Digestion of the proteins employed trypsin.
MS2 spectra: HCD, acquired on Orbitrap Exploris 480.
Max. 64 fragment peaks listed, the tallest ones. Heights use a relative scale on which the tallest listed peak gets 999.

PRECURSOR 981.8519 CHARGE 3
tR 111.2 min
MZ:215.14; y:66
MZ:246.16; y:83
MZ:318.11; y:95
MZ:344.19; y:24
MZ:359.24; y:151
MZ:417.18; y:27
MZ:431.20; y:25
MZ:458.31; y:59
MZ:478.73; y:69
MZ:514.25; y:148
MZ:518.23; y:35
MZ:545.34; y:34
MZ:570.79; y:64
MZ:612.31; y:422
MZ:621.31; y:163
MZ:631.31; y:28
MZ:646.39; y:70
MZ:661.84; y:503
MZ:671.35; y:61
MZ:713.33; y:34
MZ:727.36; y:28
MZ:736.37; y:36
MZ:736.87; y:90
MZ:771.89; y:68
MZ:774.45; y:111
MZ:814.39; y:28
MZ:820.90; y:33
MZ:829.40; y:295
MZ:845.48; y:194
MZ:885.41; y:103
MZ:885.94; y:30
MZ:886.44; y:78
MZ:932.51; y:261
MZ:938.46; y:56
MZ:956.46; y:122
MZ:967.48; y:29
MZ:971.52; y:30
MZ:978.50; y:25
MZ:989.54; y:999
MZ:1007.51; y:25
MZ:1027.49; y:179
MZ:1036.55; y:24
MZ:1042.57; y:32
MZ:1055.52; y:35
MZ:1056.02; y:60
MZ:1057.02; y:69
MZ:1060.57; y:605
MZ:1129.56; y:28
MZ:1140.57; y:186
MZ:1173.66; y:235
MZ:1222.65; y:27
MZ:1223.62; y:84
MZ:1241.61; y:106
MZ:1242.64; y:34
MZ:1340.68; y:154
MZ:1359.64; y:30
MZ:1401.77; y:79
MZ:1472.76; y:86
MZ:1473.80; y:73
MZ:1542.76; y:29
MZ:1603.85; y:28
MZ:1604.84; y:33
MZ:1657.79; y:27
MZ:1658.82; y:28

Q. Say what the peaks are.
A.
989.54 → y10+
1060.57 → y11+
661.84 → b13-H2O++
612.31 → b12-H2O++
829.40 → b16++
932.51 → y9+
1173.66 → y12+
845.48 → y8+
1140.57 → b11+
1027.49 → b10+
621.31 → b12++
1340.68 → b13+
359.24 → y3+
514.25 → b10++
956.46 → b9+
774.45 → y7+
1241.61 → b12+
885.41 → b8+
318.11 → int MAD
1223.62 → b12-H2O+
246.16 → y2+
1401.77 → y14+
646.39 → y6+
478.73 → b9++
771.89 → b15++
215.14 → int LT
570.79 → b11++
458.31 → y4+
938.46 → b9-H2O+
736.37 → b14++
545.34 → y5+
713.33 → b6+
820.90 → b16-NH3++
1604.84 → y16+ 13C
1042.57 → y11-H2O+
885.94 → b17++
971.52 → y10-H2O+
1542.76 → b15+
727.36 → b14-H2O++
814.39 → b7+
1603.85 → y16+
417.18 → int VMAD
1657.79 → b16+
431.20 → int MADL

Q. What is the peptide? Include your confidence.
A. NRGEQQTAAALTVMADLLAGSAQTSVLAR (prob. 0.99)